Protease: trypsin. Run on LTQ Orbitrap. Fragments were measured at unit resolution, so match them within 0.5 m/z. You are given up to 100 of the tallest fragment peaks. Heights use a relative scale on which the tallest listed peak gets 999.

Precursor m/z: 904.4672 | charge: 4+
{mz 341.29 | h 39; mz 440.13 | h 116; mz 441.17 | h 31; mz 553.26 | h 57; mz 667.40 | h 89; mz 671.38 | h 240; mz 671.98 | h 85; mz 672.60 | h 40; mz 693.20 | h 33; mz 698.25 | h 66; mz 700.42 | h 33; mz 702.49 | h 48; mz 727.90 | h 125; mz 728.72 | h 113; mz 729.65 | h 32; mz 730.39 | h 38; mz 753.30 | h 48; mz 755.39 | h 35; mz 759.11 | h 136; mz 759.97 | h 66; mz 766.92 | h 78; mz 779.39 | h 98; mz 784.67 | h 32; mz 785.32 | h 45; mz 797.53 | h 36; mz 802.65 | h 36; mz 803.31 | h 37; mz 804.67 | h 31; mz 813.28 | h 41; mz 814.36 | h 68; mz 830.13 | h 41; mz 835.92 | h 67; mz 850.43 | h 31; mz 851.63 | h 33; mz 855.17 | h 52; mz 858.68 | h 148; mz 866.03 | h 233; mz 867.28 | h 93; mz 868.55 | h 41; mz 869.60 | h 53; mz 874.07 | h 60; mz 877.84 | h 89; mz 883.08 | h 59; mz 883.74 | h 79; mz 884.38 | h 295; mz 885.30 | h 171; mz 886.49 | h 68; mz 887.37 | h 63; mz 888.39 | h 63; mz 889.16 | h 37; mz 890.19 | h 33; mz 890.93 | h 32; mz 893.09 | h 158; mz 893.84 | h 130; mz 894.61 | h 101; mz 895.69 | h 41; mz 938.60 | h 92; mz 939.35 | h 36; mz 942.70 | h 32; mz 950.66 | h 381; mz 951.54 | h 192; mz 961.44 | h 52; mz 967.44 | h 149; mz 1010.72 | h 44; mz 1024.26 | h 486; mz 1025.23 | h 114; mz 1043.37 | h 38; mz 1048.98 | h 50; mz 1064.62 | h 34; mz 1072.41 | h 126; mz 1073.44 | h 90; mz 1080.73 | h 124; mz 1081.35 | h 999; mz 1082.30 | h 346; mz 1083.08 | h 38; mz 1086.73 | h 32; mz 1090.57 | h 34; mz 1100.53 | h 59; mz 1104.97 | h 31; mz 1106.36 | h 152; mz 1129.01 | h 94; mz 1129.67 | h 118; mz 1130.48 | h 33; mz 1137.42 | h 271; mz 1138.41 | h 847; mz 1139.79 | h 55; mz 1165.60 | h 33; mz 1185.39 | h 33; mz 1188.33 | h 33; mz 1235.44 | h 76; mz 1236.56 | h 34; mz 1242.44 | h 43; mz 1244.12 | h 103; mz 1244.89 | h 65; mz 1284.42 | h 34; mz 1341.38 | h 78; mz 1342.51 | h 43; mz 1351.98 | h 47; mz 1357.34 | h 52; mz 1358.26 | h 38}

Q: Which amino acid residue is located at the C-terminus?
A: K = lysine.

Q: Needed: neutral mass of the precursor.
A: In daltons, 3613.840, from (m/z − 1.00728) × 4.

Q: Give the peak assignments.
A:
y_20++ 1081.35
y_19++ 1024.26
y_18++ 950.66
b_13++ 671.38
y_17++ 893.09
y_27+++ 967.44
b_16++ 858.68
y_21+++ 759.11
b_20++ 1080.73
y_23++ 1244.12
b_7-H2O 698.25
y_25++ 1357.34
y_6 702.49
b_12 1242.44
b_8 803.31

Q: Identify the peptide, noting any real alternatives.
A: EAVGDDESVPENVLNFDDLTADALAALKVSQIKK (confidence 0.99)

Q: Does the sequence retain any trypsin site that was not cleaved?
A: Missed sites: 2, after K28 and K33.

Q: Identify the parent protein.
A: Serine--tRNA ligase, cytoplasmic (Sars1, P26638), residues 72 to 105.

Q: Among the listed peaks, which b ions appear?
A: b8, b12, b13, b16 and b20.